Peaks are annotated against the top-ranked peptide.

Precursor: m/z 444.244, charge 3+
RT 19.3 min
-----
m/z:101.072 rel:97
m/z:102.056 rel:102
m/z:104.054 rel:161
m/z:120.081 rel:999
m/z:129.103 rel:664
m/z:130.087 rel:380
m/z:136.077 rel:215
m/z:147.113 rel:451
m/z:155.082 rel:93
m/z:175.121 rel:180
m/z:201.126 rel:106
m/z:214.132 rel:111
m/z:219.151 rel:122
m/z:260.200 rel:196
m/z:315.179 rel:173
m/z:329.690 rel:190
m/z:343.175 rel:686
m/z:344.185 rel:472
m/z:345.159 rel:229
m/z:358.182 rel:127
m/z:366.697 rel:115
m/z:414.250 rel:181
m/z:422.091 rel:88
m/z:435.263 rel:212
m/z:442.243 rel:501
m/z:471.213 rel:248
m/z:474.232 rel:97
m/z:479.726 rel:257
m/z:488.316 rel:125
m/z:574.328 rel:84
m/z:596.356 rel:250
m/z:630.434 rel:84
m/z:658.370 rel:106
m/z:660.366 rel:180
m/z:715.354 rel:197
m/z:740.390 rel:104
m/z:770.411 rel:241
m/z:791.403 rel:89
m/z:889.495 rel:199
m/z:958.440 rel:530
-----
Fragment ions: 147.113 (y1 +K), 260.200 (y2 +I), 488.316 (y4 +DI), 889.495 (y8), 214.132 (b2 +RG), 343.175 (b3 +E), 442.243 (b4 +V), 715.354 (b7 +FS[Dehydrated]G), 358.182 (b7++), 958.440 (b9 +QD), 479.726 (b9++), 129.103 (y1-H2O), 130.087 (y1-NH3), 471.213 (b9-NH3++), 315.179 (a3), 414.250 (a4), 101.072 (immonium Q), 102.056 (immonium E), 120.081 (immonium F)
Best candidate: RGEVFS[Dehydrated]GQDIIK - 85%
Formula: C59H95N17O18
Theoretical neutral mass: 1329.7041 Da
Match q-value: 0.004
Protein match: Glutamate synthase large subunit domain 1 stand-alone protein (DEACI_1340, A0A8S0XVY5)
Location: 22-33
Taxon: Acididesulfobacillus acetoxydans
Neutral mass: 1329.710 Da
Residues the ladder does not order: R1-G2, F5-G7

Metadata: Sample origin: Acididesulfobacillus acetoxydans. Conditions of this sample: strain: DSM 29876; material: cells; medium: anoxic basal medium with glycerol and yeast extract; time: mid-exponential phase; treatment: sulfate as electron acceptor (20 mM sulfate). The digesting enzyme was trypsin. Instrument used: Orbitrap Exploris 480. Fragmentation used: HCD.